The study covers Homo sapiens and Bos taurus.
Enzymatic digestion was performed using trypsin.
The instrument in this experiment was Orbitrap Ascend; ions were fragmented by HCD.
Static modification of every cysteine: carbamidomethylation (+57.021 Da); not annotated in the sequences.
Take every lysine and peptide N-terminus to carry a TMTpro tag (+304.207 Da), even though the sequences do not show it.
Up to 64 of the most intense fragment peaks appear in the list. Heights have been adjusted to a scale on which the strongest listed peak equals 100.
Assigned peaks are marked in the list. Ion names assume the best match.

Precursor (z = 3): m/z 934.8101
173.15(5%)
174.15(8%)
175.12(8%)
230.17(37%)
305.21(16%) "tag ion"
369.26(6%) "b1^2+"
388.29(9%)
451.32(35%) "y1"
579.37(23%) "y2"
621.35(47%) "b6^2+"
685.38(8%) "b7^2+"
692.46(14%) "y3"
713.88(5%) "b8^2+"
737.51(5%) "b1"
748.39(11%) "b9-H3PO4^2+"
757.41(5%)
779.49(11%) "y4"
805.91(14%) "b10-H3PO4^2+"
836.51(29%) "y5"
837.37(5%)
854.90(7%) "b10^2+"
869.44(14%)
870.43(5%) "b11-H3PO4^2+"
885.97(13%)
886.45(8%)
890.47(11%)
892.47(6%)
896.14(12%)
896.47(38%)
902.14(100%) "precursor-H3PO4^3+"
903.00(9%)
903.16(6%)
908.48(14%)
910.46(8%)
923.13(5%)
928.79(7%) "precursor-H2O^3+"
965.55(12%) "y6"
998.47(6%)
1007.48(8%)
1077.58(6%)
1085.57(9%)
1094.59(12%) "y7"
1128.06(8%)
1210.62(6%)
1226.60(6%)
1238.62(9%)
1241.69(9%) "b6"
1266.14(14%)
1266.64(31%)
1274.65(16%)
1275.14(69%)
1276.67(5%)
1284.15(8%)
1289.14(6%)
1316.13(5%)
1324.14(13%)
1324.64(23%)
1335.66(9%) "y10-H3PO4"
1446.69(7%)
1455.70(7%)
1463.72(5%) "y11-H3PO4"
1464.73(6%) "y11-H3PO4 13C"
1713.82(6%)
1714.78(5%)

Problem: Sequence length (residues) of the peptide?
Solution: 17 residues in total.

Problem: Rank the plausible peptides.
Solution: KNSSTDQGS[Phospho]DEEGSLQK, probability 90%

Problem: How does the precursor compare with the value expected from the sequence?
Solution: Against the calculated m/z of 934.8040, the error is +6.5 ppm.

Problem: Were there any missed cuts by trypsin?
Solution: n = 1; after K1.